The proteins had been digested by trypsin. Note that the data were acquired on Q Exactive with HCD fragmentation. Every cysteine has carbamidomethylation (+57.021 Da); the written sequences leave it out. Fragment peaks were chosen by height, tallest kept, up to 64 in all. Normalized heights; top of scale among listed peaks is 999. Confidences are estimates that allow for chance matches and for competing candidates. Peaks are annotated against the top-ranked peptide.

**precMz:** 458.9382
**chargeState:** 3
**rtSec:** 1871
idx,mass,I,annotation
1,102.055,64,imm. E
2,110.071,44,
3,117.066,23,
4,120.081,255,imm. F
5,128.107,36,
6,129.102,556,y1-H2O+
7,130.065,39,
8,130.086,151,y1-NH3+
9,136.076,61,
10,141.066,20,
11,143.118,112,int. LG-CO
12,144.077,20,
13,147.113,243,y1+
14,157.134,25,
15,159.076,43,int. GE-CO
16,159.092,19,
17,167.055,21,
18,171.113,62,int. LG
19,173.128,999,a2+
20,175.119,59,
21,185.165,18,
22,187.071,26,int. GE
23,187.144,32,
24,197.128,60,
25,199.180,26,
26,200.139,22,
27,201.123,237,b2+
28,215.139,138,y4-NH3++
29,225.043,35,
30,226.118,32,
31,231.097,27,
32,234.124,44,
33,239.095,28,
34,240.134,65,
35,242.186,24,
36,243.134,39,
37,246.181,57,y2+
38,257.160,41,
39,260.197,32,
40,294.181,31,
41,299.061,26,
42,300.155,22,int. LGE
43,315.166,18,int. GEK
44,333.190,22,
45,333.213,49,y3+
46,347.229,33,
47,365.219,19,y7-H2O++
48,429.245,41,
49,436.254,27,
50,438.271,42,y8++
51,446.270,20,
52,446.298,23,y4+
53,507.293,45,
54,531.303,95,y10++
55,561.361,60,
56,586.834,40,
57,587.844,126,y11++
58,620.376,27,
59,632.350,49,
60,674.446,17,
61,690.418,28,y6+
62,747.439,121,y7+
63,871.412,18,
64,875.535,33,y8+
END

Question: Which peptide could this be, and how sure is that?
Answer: {"SLLGEKGPFLSVK": "99%"}

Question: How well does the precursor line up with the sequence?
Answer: +0.7 ppm, based on a calculated m/z of 458.9379.

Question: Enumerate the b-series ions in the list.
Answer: b2.

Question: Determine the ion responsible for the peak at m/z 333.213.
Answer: Ion y3+ is the peak at m/z 333.213: the last 3 residues (SVK), charge 1+.